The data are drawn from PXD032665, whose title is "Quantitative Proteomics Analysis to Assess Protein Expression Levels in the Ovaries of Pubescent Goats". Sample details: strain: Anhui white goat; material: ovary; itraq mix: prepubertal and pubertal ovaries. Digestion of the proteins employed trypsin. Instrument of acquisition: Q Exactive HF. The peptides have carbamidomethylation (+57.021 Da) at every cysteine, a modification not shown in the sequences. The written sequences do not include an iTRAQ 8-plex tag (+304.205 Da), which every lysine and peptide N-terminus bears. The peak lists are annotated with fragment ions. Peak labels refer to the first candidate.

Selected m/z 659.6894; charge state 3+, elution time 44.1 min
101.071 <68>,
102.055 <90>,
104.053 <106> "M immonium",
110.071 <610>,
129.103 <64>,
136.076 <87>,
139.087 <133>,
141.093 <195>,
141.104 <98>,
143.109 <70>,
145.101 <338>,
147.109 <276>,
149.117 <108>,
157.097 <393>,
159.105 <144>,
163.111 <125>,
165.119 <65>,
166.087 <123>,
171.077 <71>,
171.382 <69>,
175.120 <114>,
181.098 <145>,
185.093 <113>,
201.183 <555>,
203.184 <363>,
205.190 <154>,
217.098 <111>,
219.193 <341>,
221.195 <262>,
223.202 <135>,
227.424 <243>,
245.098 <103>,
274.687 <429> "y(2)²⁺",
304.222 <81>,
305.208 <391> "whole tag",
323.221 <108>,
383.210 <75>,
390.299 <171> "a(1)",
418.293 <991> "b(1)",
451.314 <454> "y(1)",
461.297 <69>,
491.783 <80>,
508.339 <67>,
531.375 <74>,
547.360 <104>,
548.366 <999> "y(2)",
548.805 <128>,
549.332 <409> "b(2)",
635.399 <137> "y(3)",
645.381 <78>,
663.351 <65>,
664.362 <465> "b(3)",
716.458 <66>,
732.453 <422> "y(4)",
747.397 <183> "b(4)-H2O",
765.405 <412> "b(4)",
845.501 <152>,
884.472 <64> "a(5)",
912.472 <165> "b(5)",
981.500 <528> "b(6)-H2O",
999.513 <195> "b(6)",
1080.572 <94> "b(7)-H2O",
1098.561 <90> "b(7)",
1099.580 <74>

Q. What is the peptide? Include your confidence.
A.
* IMN[Deamidated]TFSVM[Oxidation]PSPK (prob. 99%)

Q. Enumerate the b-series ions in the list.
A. b1, b2, b3, b4, b5, b6 and b7.

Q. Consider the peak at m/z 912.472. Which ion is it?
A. The peak at m/z 912.472 is b(5): the first 5 residues (IMNTF), charge 1+.